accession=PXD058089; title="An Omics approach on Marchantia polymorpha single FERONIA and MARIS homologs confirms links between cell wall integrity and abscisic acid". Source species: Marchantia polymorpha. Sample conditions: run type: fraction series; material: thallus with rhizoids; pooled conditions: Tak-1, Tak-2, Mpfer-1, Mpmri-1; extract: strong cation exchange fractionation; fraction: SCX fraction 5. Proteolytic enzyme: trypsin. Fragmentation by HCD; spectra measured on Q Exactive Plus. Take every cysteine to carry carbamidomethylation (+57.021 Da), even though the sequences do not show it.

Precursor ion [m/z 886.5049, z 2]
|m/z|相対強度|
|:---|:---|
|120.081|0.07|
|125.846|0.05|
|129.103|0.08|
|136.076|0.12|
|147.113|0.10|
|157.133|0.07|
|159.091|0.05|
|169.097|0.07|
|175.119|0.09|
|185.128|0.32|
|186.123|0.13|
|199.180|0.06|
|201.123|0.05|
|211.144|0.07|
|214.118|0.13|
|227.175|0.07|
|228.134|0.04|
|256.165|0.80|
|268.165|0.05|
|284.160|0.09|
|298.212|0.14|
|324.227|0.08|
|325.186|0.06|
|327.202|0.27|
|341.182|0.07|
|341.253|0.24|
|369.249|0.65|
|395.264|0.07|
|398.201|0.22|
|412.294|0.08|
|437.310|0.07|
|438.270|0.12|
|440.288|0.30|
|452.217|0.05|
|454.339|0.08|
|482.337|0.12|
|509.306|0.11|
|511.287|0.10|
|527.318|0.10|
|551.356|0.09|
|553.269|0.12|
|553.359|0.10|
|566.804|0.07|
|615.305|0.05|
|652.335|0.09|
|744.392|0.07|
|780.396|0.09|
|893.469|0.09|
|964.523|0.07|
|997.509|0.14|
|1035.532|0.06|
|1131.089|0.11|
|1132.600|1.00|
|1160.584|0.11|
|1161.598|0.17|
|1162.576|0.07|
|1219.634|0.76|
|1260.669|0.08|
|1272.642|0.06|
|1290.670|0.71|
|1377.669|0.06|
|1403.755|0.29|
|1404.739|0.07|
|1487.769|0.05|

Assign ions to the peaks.
| m/z | ion |
|---|---|
| 129.103 | y1-H2O |
| 147.113 | y1 |
| 157.133 | a2 |
| 169.097 | int PA |
| 185.128 | b2 |
| 199.180 | int LL-CO |
| 201.123 | int VT |
| 227.175 | int LL |
| 228.134 | int QV |
| 256.165 | b3 |
| 298.212 | int ALL |
| 341.253 | a4 |
| 369.249 | b4 |
| 452.217 | y4 |
| 454.339 | a5 |
| 482.337 | b5 |
| 553.269 | y5 |
| 566.804 | y11(2+) |
| 652.335 | y6 |
| 780.396 | y7 |
| 893.469 | y8 |
| 1132.600 | y11 |
| 1219.634 | y12 |
| 1290.670 | y13 |
| 1403.755 | y14 |

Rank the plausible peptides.
IAALLASPAALQVTSSMK
Posterior probability: 99%

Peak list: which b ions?
b2, b3, b4 and b5.

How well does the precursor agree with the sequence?
The m/z should be 886.5030 in theory, so the error is +2.2 ppm.